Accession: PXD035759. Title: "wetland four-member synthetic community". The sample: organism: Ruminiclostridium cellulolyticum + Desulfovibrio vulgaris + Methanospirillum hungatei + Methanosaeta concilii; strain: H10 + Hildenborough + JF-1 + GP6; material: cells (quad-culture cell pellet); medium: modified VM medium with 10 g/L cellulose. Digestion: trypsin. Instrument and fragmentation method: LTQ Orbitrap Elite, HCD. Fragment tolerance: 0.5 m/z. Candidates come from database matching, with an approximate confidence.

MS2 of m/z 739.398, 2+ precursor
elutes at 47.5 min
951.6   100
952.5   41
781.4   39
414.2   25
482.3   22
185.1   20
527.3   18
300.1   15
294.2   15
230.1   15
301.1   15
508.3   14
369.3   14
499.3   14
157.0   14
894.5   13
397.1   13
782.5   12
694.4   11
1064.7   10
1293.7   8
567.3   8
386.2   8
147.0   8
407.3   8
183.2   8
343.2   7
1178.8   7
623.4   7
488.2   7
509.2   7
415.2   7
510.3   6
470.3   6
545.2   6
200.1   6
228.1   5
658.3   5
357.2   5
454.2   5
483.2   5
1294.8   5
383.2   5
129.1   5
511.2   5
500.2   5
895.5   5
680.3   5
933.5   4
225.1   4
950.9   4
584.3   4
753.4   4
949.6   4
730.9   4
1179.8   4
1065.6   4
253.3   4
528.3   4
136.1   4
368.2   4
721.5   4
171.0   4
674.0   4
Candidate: LADNIGISADTLFK
P(correct): 0.99
Other candidates: none in contention
Formula: C66H108N16O22
Bonds covered: 12 of 13
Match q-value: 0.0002
Protein: Transcriptional regulator, XRE family (Ccel_3317, B8I150)
Residues: 89-102
Observed mass: 1476.781 Da
Order not fixed by the main ion series: L1-A2
Annotated peaks: 147.0 (y1+), 294.2 (y2+), 407.3 (y3+), 508.3 (y4+), 623.4 (y5+), 694.4 (y6+), 781.4 (y7+), 894.5 (y8+), 951.6 (y9+), 1064.7 (y10+), 1178.8 (y11+), 1293.7 (y12+), 185.1 (b2+), 300.1 (b3+), 414.2 (b4+), 527.3 (b5+), 584.3 (b6+), 129.1 (y1-H2O+), 933.5 (y9-H2O+), 397.1 (b4-NH3+), 567.3 (b6-NH3+), 680.3 (b7-NH3+), 157.0 (a2+), 386.2 (a4+), 499.3 (a5+), 415.2 (b4+ iso1), 528.3 (b5+ iso1), 782.5 (y7+ iso1), 895.5 (y8+ iso1), 952.5 (y9+ iso1), 1065.6 (y10+ iso1), 1179.8 (y11+ iso1), 1294.8 (y12+ iso1)